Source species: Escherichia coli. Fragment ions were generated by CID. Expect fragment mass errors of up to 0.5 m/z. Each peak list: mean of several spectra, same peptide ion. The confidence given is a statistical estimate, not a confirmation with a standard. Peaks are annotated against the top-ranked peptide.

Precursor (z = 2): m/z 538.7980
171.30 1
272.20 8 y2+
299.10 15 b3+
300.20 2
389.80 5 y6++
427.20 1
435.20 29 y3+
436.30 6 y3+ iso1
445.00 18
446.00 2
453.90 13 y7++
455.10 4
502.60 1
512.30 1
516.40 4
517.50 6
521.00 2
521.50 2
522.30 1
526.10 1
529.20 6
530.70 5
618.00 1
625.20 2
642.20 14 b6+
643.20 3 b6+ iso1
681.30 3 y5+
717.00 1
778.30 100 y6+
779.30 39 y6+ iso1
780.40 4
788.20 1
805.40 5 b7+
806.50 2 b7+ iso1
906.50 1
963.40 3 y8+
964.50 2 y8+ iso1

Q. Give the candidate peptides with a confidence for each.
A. IGQPFVYPR
Est. probability: 99%

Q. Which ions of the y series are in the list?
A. y2, y3, y5, y6, y7 and y8.